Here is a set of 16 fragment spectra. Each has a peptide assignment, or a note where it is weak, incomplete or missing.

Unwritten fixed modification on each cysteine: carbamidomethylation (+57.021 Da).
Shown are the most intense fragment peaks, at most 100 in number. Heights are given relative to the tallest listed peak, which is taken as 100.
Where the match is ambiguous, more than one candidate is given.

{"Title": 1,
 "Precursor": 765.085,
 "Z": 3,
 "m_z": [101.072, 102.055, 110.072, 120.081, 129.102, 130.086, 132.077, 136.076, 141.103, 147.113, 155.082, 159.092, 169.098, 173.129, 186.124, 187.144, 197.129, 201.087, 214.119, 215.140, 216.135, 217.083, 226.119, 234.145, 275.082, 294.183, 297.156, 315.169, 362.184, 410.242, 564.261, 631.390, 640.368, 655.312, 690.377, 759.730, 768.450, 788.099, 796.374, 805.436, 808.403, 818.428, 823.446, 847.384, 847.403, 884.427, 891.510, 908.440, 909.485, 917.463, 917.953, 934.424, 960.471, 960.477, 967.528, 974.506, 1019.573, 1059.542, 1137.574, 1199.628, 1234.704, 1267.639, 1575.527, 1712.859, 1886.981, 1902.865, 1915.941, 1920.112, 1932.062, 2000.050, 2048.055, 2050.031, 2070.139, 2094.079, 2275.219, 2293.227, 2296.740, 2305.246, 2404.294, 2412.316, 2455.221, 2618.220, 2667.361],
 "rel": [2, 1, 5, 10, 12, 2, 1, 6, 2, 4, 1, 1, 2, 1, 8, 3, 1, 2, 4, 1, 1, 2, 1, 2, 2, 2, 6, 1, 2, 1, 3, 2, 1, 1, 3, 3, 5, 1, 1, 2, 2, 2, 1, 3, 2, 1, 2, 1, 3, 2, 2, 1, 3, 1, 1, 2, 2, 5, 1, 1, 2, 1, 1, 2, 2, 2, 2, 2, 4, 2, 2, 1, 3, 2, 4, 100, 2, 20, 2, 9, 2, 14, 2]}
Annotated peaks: 147.113 y1, 294.183 y2, 891.510 y7, 1019.573 y8, 1234.704 y10, 1932.062 y16, 690.377 y17 3+, 362.184 b3, 847.384 b7, 960.471 b8, 1059.542 b9, 1886.981 b16, 2000.050 b17, 129.102 y1-H2O, 130.086 y1-NH3, 631.390 y5-H2O, 197.129 a2, 2293.227 p, 101.072 immonium Q, 102.055 immonium E, 110.072 immonium H, 120.081 immonium F
Peptide candidates:
1. [Gln->pyro-Glu]-QIHNFSHLVSKQELLELFK (0.99)

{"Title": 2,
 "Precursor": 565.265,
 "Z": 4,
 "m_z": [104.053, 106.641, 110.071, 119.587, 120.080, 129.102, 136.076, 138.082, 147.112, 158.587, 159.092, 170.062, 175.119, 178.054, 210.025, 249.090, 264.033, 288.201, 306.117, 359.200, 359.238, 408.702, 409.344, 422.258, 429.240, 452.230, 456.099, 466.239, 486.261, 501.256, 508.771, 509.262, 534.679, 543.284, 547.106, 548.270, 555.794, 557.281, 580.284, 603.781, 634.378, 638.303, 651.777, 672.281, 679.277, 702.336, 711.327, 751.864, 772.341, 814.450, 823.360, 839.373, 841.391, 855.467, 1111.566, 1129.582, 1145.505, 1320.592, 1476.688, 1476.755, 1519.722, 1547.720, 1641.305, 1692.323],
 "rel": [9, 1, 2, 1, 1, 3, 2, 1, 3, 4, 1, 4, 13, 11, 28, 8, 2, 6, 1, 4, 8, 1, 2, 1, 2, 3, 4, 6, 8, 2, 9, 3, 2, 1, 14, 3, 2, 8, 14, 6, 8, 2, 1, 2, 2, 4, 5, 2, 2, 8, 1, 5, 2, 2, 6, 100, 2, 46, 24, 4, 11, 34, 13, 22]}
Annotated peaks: 175.119 y1, 466.239 y3, 580.284 y4, 711.327 y5, 839.373 y7, 603.781 b9 2+, 1320.592 b10, 1476.688 b12, 1547.720 b13, 1519.722 a13, 104.053 immonium M, 120.080 immonium F, 136.076 immonium Y
Peptide candidates:
1. EFRPFRDEENVGAMNQYR (0.90)

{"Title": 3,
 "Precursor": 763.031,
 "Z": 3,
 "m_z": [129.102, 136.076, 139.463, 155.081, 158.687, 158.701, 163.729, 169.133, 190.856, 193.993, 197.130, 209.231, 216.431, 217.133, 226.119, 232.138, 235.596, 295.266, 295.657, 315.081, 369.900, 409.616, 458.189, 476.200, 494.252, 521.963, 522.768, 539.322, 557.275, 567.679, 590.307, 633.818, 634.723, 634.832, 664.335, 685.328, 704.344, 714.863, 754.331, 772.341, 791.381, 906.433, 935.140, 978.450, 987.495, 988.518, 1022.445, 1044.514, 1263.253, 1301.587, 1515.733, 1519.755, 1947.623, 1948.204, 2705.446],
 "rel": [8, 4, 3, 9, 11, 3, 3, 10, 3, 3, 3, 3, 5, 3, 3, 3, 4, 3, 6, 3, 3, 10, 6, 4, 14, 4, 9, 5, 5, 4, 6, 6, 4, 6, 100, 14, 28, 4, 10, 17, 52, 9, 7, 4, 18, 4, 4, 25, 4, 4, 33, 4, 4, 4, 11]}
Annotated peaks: 232.138 y2, 590.307 y6, 295.657 y6 2+, 704.344 y8, 791.381 y9, 987.495 y11, 494.252 y11 2+, 1044.514 y12, 522.768 y12 2+, 1515.733 y17, 906.433 y20 2+, 476.200 b5, 772.341 b8, 458.189 b5-H2O, 754.331 b8-H2O, 155.081 internal GP, 226.119 internal PQ
Peptide candidates:
1. TGSETPQAPMSGVGPVSGGPGGFGR (0.90)

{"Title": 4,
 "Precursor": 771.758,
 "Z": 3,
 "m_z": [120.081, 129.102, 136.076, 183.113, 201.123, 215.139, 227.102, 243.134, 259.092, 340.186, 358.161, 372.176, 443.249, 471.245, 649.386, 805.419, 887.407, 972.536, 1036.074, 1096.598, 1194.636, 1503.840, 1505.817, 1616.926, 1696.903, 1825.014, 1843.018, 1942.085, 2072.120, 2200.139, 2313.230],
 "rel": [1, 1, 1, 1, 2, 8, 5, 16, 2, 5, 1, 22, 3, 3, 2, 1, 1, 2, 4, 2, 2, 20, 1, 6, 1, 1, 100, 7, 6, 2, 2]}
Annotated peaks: 1194.636 y10, 1503.840 y13, 1616.926 y14, 1843.018 y16, 1942.085 y17, 1036.074 y18 2+, 243.134 b2, 372.176 b3, 471.245 b4, 129.102 y1-H2O, 1825.014 y16-H2O, 215.139 a2, 443.249 a4, 227.102 internal PE, 259.092 internal EE, 340.186 internal PEL, 358.161 internal EEV, 136.076 immonium Y
Peptide candidates:
1. IEEVPELPLVVEDKVEGYKK (0.90)

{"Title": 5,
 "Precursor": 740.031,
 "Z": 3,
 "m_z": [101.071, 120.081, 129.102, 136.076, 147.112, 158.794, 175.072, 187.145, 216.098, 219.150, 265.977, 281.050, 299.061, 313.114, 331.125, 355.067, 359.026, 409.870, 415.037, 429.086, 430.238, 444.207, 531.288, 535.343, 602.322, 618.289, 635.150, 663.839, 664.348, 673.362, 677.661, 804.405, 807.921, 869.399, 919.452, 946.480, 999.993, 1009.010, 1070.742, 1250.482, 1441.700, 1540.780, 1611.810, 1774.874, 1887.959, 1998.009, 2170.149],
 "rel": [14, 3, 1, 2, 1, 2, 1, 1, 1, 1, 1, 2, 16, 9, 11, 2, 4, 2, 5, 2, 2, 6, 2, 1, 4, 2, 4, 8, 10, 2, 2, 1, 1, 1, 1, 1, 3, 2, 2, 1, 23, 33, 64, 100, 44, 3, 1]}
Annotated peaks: 663.839 y11 2+, 1441.700 y12, 1540.780 y13, 1611.810 y14, 1774.874 y15, 1887.959 y16, 331.125 b3, 444.207 b4, 1998.009 y17-H2O, 999.993 y17-NH3 2+, 313.114 b3-H2O, 175.072 a2, 216.098 internal SQ, 101.071 immonium Q, 120.081 immonium F, 136.076 immonium Y
Peptide candidates:
1. DSQLYAVDYETLTRPFSGR (0.90)

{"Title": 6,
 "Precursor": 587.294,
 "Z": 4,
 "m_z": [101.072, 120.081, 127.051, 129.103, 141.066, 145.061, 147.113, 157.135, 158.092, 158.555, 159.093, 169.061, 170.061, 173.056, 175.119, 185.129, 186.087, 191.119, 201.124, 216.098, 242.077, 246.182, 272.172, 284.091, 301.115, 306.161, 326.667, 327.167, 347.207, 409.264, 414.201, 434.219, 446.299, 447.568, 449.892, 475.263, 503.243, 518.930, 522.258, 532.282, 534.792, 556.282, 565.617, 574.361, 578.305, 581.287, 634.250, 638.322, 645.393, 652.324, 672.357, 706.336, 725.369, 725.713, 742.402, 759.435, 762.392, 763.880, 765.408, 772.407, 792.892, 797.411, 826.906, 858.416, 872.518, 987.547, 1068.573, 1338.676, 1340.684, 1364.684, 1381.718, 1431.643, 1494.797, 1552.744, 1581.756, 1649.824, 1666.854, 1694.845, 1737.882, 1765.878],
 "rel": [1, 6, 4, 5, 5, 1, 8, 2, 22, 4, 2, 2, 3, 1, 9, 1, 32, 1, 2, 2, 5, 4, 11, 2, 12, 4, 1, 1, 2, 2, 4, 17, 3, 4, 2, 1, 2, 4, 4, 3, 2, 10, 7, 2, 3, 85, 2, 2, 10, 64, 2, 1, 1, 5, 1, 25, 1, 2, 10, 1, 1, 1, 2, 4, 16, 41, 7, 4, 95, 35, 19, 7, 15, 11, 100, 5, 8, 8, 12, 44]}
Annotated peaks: 175.119 y1, 306.161 y2, 434.219 y3, 581.287 y4, 765.408 y6, 158.092 y1-NH3, 1694.845 y14-NH3, 201.124 a2, 101.072 immonium Q, 120.081 immonium F, 159.093 immonium W
Peptide candidates:
1. IDEFEAMWGPKLYALFQMR at M+1 (0.30)
2. FVYELLSWVEEMQM[Oxidation]KLER (0.15)
3. FVYELLSWVEEM[Oxidation]QMKLER (0.15)

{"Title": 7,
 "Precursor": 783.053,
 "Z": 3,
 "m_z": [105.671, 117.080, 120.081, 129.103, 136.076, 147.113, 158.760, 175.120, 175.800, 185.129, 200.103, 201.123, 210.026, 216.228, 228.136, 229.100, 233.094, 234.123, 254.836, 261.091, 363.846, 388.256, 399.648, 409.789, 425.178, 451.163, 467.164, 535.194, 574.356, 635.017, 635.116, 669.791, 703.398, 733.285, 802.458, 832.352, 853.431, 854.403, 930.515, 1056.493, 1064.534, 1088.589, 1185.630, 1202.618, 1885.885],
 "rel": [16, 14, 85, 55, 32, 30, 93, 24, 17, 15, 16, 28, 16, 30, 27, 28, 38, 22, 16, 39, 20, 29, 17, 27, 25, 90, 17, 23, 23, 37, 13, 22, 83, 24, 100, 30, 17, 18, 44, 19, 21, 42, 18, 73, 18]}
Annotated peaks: 147.113 y1, 388.256 y3, 574.356 y5, 703.398 y6, 802.458 y7, 930.515 y8, 1088.589 y10, 1202.618 y11, 261.091 b2, 733.285 b7, 832.352 b8, 129.103 y1-H2O, 1185.630 y11-NH3, 233.094 a2
Peptide candidates:
1. MESADQAVAELNGTQVESVQLK (0.99)

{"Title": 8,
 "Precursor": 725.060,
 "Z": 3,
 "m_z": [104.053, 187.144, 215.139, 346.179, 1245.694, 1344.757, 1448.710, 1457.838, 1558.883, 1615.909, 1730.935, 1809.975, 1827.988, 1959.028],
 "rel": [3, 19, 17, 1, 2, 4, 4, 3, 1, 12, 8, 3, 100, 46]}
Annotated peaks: 1245.694 y11, 1344.757 y12, 1457.838 y13, 1558.883 y14, 1615.909 y15, 1730.935 y16, 1827.988 y17, 1959.028 y18, 215.139 b2, 346.179 b3, 1809.975 y17-H2O, 187.144 a2, 104.053 immonium M
Peptide candidates:
1. TIMPDGTIVTTVTTVQSRPR (0.90)

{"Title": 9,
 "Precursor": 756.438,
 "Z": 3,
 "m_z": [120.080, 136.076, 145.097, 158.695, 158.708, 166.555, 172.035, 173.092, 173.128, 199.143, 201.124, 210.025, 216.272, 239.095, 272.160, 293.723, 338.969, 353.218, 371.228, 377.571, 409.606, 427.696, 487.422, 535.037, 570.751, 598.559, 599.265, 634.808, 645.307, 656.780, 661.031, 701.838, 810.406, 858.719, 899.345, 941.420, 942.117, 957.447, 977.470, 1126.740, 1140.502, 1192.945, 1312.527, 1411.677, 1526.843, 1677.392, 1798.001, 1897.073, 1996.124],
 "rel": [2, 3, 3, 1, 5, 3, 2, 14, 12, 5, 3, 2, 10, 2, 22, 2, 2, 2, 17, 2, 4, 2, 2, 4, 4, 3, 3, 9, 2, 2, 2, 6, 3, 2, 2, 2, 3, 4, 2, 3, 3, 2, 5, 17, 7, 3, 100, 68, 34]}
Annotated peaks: 1526.843 y13, 1798.001 y16, 1897.073 y17, 1996.124 y18, 173.092 b2, 272.160 b3, 371.228 b4, 353.218 b4-H2O, 145.097 a2, 199.143 internal VV
Peptide candidates:
1. TAVVVGTITDDVRVQEVPKLK (0.90)

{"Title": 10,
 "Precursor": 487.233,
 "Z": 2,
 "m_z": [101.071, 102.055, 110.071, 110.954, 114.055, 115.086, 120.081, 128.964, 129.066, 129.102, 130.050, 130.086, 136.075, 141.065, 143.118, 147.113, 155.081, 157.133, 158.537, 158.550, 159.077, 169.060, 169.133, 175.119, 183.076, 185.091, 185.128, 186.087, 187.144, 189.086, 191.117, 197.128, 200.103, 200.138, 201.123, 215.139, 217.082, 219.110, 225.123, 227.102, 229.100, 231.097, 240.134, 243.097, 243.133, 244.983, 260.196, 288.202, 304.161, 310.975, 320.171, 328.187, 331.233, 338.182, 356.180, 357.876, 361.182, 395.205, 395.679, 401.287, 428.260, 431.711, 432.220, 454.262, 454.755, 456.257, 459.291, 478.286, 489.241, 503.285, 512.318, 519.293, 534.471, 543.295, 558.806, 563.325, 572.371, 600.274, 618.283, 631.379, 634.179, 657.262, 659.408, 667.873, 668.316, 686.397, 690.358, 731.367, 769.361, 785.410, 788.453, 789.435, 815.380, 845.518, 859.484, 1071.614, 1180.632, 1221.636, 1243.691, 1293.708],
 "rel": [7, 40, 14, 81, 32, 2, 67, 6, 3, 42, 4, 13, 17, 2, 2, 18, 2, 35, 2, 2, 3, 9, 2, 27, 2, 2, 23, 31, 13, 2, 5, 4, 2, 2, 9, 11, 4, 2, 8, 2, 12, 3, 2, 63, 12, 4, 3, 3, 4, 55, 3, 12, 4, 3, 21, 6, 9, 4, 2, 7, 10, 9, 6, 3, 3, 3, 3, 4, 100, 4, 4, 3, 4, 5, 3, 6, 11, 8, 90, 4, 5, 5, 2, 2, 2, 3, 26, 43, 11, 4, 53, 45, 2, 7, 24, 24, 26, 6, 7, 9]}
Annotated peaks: 175.119 y1, 304.161 y2, 361.182 y3, 432.220 y4, 489.241 y5, 618.283 y6, 731.367 y7, 114.055 b1, 243.097 b2, 356.180 b3, 600.274 y6-H2O, 328.187 a3, 186.087 internal GAG, 102.055 immonium E
Peptide candidates:
1. [Acetyl]-AELEGAGER (0.99)

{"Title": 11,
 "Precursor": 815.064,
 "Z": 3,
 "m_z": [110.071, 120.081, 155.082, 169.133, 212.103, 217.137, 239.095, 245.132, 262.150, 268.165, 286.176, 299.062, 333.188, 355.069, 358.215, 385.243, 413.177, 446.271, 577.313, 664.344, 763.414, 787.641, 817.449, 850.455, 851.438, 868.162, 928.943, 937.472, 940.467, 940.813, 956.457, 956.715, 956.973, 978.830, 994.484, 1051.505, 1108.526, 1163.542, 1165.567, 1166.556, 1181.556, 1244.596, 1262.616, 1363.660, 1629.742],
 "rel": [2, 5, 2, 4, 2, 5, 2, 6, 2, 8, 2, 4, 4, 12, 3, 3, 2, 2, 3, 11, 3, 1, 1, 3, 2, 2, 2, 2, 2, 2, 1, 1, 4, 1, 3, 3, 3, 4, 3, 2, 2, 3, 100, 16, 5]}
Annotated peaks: 262.150 y2, 333.188 y3, 446.271 y4, 577.313 y5, 664.344 y6, 763.414 y7, 850.455 y8, 937.472 y9, 994.484 y10, 1051.505 y11, 1108.526 y12, 1165.567 y13, 1262.616 y14, 1363.660 y15, 286.176 b3, 385.243 b4, 1181.556 b12, 1244.596 y14-H2O, 956.457 y21-H2O 2+, 155.082 b2-H2O, 268.165 b3-H2O, 1163.542 b12-H2O, 212.103 internal PGG, 217.137 internal MI-CO, 245.132 internal MI, 413.177 internal PGGGGS, 120.081 immonium F
Peptide candidates:
1. ATLVESSTSGFTPGGGGSSVSMIASR (0.99)

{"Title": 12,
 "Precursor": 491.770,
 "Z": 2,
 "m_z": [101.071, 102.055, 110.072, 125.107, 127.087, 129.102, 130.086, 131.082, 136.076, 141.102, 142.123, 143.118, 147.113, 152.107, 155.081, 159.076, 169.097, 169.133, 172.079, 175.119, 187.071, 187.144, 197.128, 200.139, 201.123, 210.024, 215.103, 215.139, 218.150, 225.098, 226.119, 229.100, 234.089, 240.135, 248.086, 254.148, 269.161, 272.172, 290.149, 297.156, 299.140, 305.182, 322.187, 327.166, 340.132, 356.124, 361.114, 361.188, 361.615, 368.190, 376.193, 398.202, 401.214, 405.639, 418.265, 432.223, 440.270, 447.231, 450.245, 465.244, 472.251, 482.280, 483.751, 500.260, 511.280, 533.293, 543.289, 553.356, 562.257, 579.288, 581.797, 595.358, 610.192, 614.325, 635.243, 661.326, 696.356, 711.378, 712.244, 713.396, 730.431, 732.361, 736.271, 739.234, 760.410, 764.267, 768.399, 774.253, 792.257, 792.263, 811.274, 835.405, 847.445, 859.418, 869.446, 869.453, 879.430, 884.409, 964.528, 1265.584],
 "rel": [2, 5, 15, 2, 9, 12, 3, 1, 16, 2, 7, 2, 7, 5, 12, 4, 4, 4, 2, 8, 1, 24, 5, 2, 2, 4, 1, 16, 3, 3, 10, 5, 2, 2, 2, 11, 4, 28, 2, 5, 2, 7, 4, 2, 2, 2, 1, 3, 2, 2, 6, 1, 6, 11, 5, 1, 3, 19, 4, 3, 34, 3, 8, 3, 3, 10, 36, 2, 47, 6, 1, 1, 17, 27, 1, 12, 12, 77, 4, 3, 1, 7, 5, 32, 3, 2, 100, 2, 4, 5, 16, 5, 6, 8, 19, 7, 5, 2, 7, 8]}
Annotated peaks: 175.119 y1, 272.172 y2, 401.214 y3, 472.251 y4, 543.289 y5, 614.325 y6, 768.399 y8, 869.446 y9, 215.139 b2, 376.193 y8-NH3 2+, 197.128 b2-H2O, 254.148 b3-H2O, 187.144 a2, 127.087 internal GP-CO, 131.082 internal TG-CO, 141.102 internal PA-CO, 155.081 internal GP, 159.076 internal TG, 169.097 internal PA, 226.119 internal GPA, 240.135 internal PAA, 297.156 internal GPAA, 327.166 internal TGPA, 102.055 immonium E
Peptide candidates:
1. LTGPAAAEPR (0.99)

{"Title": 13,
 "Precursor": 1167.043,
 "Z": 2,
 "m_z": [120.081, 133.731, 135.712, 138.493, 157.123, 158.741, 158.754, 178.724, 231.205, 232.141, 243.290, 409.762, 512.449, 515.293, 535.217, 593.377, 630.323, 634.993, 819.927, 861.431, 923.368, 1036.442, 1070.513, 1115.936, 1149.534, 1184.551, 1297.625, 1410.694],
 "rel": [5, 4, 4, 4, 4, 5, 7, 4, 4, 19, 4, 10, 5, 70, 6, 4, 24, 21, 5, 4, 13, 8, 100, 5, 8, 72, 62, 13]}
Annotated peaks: 232.141 y2, 515.293 y5, 630.323 y6, 1070.513 y10, 1184.551 y11, 1297.625 y12, 1410.694 y13, 923.368 b8, 1036.442 b9, 1149.534 b10, 120.081 immonium F
Peptide candidates:
1. VTFSEDDEIINPEDVDPSVGR (0.90)

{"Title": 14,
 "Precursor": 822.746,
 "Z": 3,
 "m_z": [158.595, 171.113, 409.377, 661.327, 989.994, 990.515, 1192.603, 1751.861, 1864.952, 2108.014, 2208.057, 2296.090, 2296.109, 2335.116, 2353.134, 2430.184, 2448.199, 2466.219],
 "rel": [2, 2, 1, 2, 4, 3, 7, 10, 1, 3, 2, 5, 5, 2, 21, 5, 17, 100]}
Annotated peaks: 1192.603 y11, 661.327 y12 2+, 1751.861 y16, 1864.952 y17, 989.994 y18 2+, 2108.014 y19, 2296.109 y21, 2353.134 y22, 171.113 b2, 990.515 y9-H2O, 2335.116 y22-H2O, 2466.219 p
Peptide candidates:
1. IGSTENISNTKEPSEKLESTSSK (0.90)

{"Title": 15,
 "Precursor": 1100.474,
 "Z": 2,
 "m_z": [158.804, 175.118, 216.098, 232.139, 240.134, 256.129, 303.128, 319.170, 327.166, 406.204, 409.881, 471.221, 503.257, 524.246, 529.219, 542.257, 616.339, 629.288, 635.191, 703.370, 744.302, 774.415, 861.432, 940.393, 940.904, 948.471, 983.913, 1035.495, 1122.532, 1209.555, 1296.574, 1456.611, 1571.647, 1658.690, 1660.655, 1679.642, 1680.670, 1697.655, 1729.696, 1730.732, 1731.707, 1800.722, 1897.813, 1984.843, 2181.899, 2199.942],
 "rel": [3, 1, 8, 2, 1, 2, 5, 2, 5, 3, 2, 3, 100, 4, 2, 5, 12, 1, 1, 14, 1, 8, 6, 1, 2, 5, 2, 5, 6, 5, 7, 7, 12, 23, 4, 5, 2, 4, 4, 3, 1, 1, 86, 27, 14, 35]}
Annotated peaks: 175.118 y1, 232.139 y2, 319.170 y3, 406.204 y4, 503.257 y5, 616.339 y6, 703.370 y7, 774.415 y8, 861.432 y9, 948.471 y10, 1035.495 y11, 1122.532 y12, 1209.555 y13, 1456.611 y15, 1571.647 y16, 1658.690 y17, 1729.696 y18, 1897.813 y20, 1984.843 y21, 216.098 b2, 303.128 b3, 471.221 b5, 542.257 b6, 629.288 b7, 744.302 b8, 940.393 y20-H2O 2+, 940.904 y20-NH3 2+, 983.913 y21-H2O 2+, 524.246 b6-H2O, 1680.670 b18-NH3, 2199.942 p, 240.134 internal PAA, 256.129 internal SPA, 327.166 internal SPAA
Peptide candidates:
1. SQSPAASDCSSSSSSASLPSSGR (0.99)

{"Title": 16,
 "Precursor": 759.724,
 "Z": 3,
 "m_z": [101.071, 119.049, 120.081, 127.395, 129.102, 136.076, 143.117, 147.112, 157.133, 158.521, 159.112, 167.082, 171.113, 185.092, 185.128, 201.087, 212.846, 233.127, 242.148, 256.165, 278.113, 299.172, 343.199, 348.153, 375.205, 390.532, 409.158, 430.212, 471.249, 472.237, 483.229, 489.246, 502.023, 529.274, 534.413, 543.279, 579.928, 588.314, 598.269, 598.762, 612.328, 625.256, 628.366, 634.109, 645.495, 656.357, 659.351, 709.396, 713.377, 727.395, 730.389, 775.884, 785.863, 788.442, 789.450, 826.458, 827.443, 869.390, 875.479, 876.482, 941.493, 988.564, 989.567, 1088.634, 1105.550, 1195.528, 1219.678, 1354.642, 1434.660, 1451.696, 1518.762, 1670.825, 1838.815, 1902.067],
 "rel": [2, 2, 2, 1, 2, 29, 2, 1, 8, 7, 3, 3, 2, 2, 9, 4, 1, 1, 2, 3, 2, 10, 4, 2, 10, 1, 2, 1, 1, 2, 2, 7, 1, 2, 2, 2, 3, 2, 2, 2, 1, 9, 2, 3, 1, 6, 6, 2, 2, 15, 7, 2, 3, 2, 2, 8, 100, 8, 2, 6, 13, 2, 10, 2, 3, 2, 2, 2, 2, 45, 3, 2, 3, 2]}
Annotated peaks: 147.112 y1, 375.205 y3, 489.246 y4, 588.314 y5, 659.351 y6, 730.389 y7, 827.443 y8, 941.493 y9, 471.249 y9 2+, 1354.642 y12, 1451.696 y13, 775.884 y14 2+, 185.128 b2, 256.165 b3, 543.279 b6, 656.357 b7, 727.395 b8, 826.458 b9, 129.102 y1-H2O, 1434.660 y13-NH3, 157.133 a2, 628.366 a7, 143.117 internal GI-CO, 167.082 internal PS-H2O, 171.113 internal GI, 185.092 internal PS, 201.087 internal AE, 242.148 internal GIA, 278.113 internal YN, 343.199 internal TGIA, 348.153 internal PSY, 625.256 internal PSYYN, 136.076 immonium Y
Peptide candidates:
1. ALAETGIAVPSYYNPAAVNPMK (0.99)

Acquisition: Species sampled: Homo sapiens. Proteins were subjected to digestion with trypsin. Instrument | Q Exactive Plus. Fragment m/z values are singly charged equivalents where a charge could be assigned, and as recorded otherwise.